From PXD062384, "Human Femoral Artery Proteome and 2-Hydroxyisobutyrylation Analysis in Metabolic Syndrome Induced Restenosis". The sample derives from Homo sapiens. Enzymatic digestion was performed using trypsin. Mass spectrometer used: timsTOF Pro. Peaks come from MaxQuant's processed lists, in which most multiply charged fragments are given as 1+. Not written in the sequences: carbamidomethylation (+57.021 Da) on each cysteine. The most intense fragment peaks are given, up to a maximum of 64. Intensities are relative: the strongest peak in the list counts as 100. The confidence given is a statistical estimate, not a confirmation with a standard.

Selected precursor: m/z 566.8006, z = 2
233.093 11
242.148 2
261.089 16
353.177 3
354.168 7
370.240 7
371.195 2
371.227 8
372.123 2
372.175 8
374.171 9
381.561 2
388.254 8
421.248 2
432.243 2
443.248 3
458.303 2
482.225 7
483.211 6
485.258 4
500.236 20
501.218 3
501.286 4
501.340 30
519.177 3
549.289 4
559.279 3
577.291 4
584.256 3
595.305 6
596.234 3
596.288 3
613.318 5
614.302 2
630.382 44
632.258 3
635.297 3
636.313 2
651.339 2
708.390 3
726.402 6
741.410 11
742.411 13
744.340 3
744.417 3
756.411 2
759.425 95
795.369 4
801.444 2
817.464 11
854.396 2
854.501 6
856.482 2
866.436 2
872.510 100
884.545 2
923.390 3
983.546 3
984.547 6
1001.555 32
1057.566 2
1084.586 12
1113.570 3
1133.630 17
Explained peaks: 388.254 = y3 | 501.340 = y4 | 630.382 = y5 | 759.425 = y6 | 872.510 = y7 | 1001.555 = y8 | 501.286 = y8 2+ | 261.089 = b2 | 374.171 = b3 | 632.258 = b5 | 371.227 = y3-NH3 | 741.410 = y6-H2O | 742.411 = y6-NH3 | 854.501 = y7-H2O | 983.546 = y8-H2O | 233.093 = a2 | 242.148 = int(IQ) | 354.168 = int(ELQ(deam)-H2O) | 371.195 = int(EIQ) | 372.175 = int(ELQ(deam)) | 485.258 = int(LQ(deam)EI) | 500.236 = int(Q(deam)EIQ) | 501.218 = int(ELQ(deam)E)
Assignment: MELQ(deam)EIQLK
P(correct): 0.50
Next best: MEIQ(deam)EIQLK (confidence 0.50)
Leucine and isoleucine cannot be told apart here.
Observed mass: 1131.587 Da